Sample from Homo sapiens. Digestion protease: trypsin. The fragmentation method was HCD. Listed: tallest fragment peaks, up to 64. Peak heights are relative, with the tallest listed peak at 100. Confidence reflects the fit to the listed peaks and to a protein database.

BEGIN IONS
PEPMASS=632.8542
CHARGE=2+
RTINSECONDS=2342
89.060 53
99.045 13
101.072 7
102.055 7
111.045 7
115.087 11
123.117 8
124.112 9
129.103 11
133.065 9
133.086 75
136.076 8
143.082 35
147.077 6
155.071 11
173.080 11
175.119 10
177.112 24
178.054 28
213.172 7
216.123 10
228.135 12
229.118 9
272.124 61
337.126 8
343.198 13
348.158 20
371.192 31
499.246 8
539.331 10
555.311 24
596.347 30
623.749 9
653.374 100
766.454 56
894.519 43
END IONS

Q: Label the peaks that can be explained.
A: 175.119 = y1 +R; 539.331 = y5; 596.347 = y6 +G; 653.374 = y7 +G; 766.454 = y8 +I; 894.519 = y9 +Q; 143.082 = b1 +[Carbamyl]-V; 272.124 = b2 +E; 371.192 = b3 +V; 499.246 = b4 +Q; 115.087 = a1; 343.198 = a3; 228.135 = VQ internal; 229.118 = EV internal; 101.072 = immonium Q; 102.055 = immonium E

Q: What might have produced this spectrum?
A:
  [Carbamyl]-VEVQIGGPGPLR [high]

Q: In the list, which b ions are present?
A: b1, b2, b3 and b4.

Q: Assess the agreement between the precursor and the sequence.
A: Calculated m/z 632.8540 implies an error of +0.2 ppm.

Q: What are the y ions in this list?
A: y1, y5, y6, y7, y8 and y9.

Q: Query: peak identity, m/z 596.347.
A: m/z: 596.347 | Ion: y6 | Description: the last 6 residues (GPGPLR), charge 1+